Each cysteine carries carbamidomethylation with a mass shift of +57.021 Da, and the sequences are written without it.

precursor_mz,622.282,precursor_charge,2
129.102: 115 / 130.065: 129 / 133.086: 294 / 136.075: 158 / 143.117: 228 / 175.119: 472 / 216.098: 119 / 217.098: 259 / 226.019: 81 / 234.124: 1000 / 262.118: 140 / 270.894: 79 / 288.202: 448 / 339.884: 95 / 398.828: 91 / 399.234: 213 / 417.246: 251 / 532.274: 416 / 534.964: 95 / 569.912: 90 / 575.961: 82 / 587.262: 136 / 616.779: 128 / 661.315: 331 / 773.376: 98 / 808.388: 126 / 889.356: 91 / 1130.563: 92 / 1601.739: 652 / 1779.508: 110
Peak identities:
175.119 → y1 +R
288.202 → y2 +L
417.246 → y3 +E
532.274 → y4 +D
661.315 → y5 +E
399.234 → y3-H2O
Candidate sequences: {"NAPNGEEDELR": "very high, 99%"}
PTMs: none; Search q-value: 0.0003; Source protein: Aryl-phospho-beta-D-glucosidase BglC, GH1 family (SAMN05444388_107183, A0A1M5QWE9); Location: 386-396; Measured neutral mass: 1242.549 Da

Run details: Organism(s): Flavobacterium johnsoniae. Digest: trypsin. Data acquired on Q Exactive Plus. Multiply charged fragments may be listed at their singly charged m/z, since the data were charge-deconvoluted.